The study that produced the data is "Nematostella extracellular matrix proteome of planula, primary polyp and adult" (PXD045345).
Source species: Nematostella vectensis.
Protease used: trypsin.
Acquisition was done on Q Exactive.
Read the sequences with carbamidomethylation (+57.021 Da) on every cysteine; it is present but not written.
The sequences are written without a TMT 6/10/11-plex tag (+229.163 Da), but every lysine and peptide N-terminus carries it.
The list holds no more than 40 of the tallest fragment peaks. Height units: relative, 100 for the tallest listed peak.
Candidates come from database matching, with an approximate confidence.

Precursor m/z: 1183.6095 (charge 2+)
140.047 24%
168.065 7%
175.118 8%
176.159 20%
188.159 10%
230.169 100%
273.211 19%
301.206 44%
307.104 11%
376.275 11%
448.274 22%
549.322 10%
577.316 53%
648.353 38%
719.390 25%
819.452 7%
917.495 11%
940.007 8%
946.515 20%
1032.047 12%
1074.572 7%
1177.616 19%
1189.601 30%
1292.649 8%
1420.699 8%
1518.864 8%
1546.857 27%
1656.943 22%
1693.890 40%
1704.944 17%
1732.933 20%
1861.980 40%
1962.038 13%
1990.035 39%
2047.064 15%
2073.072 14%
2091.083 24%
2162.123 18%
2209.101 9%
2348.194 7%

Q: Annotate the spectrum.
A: 230.169 is whole tag, 577.316 is b3, 301.206 is b1, 1861.980 is b12, 1990.035 is b13, 648.353 is b4, 1189.601 is b9, 1546.857 is b10, 719.390 is b5, 2091.083 is b14, 448.274 is b2, 1732.933 is b11, 946.515 is b7, 1177.616 is y7, 273.211 is a1, 2162.123 is b15, 1704.944 is a11, 2073.072 is b14-H2O, 1962.038 is a13, 549.322 is a3, 1420.699 is y9, 1292.649 is y8, 1518.864 is a10, 1074.572 is b8

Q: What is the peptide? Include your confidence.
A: AFEAAQVQDKWEQTAW
Certainty: very strong
Other possibilities: -